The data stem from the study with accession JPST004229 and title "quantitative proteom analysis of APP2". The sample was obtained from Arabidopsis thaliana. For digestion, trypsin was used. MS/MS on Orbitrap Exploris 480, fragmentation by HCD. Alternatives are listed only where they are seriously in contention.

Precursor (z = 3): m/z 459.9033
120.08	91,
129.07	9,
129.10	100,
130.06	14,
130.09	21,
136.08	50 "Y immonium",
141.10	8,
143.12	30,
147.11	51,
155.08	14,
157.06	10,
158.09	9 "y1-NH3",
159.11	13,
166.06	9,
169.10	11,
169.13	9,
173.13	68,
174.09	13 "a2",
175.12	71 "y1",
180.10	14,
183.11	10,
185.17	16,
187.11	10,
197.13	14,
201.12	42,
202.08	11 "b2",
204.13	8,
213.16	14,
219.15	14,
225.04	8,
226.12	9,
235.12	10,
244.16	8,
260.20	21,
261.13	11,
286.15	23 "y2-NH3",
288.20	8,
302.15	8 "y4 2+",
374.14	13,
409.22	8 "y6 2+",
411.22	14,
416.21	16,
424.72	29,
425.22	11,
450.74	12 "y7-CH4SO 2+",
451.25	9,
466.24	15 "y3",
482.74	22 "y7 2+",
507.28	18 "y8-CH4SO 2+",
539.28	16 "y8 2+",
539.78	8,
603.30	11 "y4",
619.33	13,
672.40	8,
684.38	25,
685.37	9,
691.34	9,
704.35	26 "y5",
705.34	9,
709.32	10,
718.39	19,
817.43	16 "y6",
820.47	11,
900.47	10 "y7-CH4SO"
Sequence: NSVLM[+15.9949]ITHYQR
Chance of being right: 99%
Formula: C59H96N18O18S
Monoisotopic mass: 1376.6871 Da
Precursor error: +0.7 ppm
Share of listed intensity explained: 28%
Bonds covered: 8 of 10
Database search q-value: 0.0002
Measured neutral mass: 1376.688 Da
Order not shown by the fragments: N1-S2, Y9-Q10